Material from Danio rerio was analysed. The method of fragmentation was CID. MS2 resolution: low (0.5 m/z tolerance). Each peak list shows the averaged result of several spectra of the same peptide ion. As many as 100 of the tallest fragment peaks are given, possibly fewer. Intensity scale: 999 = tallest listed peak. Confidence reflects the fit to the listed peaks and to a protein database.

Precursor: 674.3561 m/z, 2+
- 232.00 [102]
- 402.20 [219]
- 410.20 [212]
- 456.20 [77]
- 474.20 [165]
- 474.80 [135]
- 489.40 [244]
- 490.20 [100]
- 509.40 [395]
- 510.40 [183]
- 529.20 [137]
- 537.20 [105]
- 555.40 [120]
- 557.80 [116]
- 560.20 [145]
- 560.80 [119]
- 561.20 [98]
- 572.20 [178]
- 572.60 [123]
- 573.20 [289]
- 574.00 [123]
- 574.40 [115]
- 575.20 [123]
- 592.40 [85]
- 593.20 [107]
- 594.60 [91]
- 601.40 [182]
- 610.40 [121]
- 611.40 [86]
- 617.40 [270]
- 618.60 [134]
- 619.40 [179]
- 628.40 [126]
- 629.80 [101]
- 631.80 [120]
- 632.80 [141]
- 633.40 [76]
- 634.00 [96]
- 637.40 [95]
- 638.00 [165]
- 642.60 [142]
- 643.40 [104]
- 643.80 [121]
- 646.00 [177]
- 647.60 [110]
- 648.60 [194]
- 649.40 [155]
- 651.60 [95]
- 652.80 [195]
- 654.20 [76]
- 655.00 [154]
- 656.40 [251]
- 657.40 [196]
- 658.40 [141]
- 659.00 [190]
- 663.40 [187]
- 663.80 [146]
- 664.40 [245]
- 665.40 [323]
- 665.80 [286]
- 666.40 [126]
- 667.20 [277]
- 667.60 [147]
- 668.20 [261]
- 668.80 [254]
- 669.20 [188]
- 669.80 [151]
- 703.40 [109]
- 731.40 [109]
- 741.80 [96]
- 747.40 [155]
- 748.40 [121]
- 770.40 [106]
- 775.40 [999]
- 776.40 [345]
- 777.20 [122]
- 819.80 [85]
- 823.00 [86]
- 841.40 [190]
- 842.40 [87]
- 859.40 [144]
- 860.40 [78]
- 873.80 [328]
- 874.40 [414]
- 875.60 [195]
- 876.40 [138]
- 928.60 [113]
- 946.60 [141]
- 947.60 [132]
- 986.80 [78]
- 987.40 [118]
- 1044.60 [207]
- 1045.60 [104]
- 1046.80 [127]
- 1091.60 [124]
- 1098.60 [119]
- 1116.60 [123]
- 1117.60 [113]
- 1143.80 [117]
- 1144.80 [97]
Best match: GM(+15.99)VGLVTGGASGLGR
Estimated probability: 0.99
Theoretical neutral mass: 1346.6976 Da | Explained intensity: 37% | Order taken from the database: G1-M2, T7-G8, G12-L13, G14-R15
Peak assignments: 775.40 y9 | 874.40 y10 | 776.40 y9 isotope | 665.40 precursor-H2O^2+ | 573.20 b6 | 617.40 y7 | 656.40 b7-H2O or y8-H2O | 489.40 y5 | 402.20 y4 | 1044.60 y12 | 875.60 y10 isotope | 841.40 b10-H2O | 474.20 b5 | 560.20 y6 | 859.40 b10 | 946.60 b11 | 618.60 y7 isotope | 1116.60 b13 | 1098.60 b13-H2O | 987.40 y11 | 1143.80 y13 | 731.40 b8 | 770.40 b9-H2O | 1045.60 y12 isotope | 232.00 y2 | 490.20 y5 isotope | 1144.80 y13 isotope | 842.40 b10-H2O isotope | 860.40 b10 isotope | 456.20 b5-H2O